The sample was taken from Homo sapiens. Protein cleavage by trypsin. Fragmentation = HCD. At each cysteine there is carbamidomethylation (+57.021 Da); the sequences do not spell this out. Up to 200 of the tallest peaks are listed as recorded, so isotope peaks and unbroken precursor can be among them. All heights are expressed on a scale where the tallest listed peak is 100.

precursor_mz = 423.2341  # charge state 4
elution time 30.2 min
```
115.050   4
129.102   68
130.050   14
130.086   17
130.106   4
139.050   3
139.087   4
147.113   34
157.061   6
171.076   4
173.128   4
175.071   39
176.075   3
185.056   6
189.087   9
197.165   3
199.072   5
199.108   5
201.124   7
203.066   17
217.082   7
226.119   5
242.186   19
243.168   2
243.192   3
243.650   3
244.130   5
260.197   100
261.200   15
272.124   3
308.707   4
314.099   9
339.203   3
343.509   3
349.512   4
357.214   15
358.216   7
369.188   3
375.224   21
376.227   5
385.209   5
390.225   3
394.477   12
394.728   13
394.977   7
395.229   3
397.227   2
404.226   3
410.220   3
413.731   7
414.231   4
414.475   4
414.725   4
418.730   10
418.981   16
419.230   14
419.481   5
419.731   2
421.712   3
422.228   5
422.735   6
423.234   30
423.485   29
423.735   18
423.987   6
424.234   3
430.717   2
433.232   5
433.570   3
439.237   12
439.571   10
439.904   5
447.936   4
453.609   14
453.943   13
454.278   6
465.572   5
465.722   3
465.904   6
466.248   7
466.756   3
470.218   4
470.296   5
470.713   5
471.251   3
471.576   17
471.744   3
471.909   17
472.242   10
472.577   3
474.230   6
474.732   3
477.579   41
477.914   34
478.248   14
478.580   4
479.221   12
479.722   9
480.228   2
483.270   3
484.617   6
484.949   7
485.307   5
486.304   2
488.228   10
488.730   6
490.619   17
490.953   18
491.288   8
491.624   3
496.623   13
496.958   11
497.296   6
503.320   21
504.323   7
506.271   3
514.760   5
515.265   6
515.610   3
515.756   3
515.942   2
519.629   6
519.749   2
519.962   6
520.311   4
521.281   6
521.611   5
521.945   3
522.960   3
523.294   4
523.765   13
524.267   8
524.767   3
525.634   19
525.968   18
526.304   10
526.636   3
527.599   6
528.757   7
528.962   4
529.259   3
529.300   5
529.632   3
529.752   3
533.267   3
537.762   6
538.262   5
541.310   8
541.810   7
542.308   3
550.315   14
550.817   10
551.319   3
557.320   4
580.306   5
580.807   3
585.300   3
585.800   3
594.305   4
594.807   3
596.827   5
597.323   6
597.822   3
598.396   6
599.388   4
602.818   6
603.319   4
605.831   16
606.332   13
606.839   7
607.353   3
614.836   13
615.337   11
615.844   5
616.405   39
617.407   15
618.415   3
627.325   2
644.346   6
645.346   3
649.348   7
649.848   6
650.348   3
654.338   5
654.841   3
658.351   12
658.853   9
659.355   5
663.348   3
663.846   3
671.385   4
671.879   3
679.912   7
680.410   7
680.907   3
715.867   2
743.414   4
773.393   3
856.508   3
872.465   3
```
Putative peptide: DSESKRGNTVLKDLK
Conf.: high
Runners-up: none
Formula: C70H124N22O26
Backbone bonds with an ion: 9 of 14
Protein: Centrosomal protein 43 (CEP43, O95684)
Residues: 304-318
Taxon: Homo sapiens
Neutral mass: 1688.907 Da
Stretches of unproven order: S4-T9
Matched peaks: [(129.102, "y(1)-H2O"), (130.086, "y(1)-NH3"), (130.106, "y(1)-H2O 13C"), (147.113, "y(1)"), (173.128, "int. TV-CO"), (175.071, "a(2)"), (176.075, "a(2) 13C"), (185.056, "b(2)-H2O"), (189.087, "int. SE-CO"), (199.072, "int. SE-H2O"), (201.124, "int. TV"), (203.066, "b(2)"), (217.082, "int. SE"), (242.186, "y(2)-H2O"), (243.168, "y(2)-NH3"), (243.192, "y(2)-H2O 13C"), (243.650, "y(4)-NH3++"), (244.130, "int. KD"), (260.197, "y(2)"), (261.200, "y(2) 13C"), (308.707, "y(5)++"), (314.099, "b(3)-H2O"), (357.214, "y(3)-H2O"), (358.216, "y(3)-H2O 13C"), (375.224, "y(3)"), (376.227, "y(3) 13C"), (394.477, "y(14)++++"), (394.728, "y(14)++++ 13C"), (394.977, "y(14)++++ 13C2"), (395.229, "y(14)++++ 13C3"), (418.730, "parent-H2O++++"), (418.981, "parent-NH3++++"), (419.230, "parent-NH3++++ 13C"), (419.481, "parent-NH3++++ 13C2"), (419.731, "parent-NH3++++ 13C3"), (423.234, "parent++++"), (423.485, "parent++++ 13C"), (423.735, "parent++++ 13C2"), (423.987, "parent++++ 13C3"), (439.237, "b(12)+++"), (439.571, "b(12)+++ 13C"), (439.904, "b(12)+++ 13C2"), (453.609, "y(12)+++"), (453.943, "y(12)+++ 13C"), (454.278, "y(12)+++ 13C2"), (470.296, "int. LKDL"), (477.579, "b(13)+++"), (477.914, "b(13)+++ 13C"), (478.248, "b(13)+++ 13C2"), (478.580, "b(13)+++ 13C3"), (479.221, "b(9)-H2O++"), (479.722, "b(9)-H2O++ 13C"), (480.228, "b(9)-H2O++ 13C2"), (485.307, "y(4)-H2O"), (488.228, "b(9)++"), (488.730, "b(9)++ 13C"), (496.623, "y(13)+++"), (496.958, "y(13)+++ 13C"), (497.296, "y(13)+++ 13C2"), (503.320, "y(4)"), (504.323, "y(4) 13C"), (525.634, "y(14)+++"), (525.968, "y(14)+++ 13C"), (526.304, "y(14)+++ 13C2"), (526.636, "y(14)+++ 13C3"), (528.757, "b(10)-H2O++"), (529.259, "b(10)-H2O++ 13C"), (537.762, "b(10)++"), (538.262, "b(10)++ 13C"), (585.300, "b(11)-H2O++"), (585.800, "b(11)-H2O++ 13C"), (594.305, "b(11)++"), (594.807, "b(11)++ 13C"), (598.396, "y(5)-H2O"), (616.405, "y(5)"), (617.407, "y(5) 13C"), (618.415, "y(5) 13C2"), (649.348, "b(12)-H2O++"), (649.848, "b(12)-H2O++ 13C"), (650.348, "b(12)-H2O++ 13C2"), (658.351, "b(12)++"), (658.853, "b(12)++ 13C"), (659.355, "b(12)++ 13C2"), (679.912, "y(12)++"), (680.410, "y(12)++ 13C"), (680.907, "y(12)++ 13C2"), (715.867, "b(13)++")]